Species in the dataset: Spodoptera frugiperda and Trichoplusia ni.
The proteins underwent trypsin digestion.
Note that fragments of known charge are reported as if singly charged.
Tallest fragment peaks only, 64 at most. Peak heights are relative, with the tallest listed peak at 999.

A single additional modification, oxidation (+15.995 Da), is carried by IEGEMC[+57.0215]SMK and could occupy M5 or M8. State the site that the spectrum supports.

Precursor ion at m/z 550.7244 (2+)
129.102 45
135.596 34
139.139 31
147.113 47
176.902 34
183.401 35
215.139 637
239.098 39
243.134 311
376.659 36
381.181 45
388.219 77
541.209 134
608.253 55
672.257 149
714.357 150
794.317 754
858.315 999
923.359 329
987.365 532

y3 at 381.181 and y4 at 541.209: consistent with M8, not with M5. Position of the modification: M8. Written out: IEGEMC[+57.0215]SM[+15.9949]K.

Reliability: near certain
Fragment assignments:
- 129.102: y1-H2O
- 147.113: y1
- 215.139: a2
- 243.134: b2
- 381.181: y3
- 541.209: y4
- 608.253: y5-CH4SO
- 672.257: y5
- 794.317: y7-CH4SO
- 858.315: y7
- 923.359: y8-CH4SO
- 987.365: y8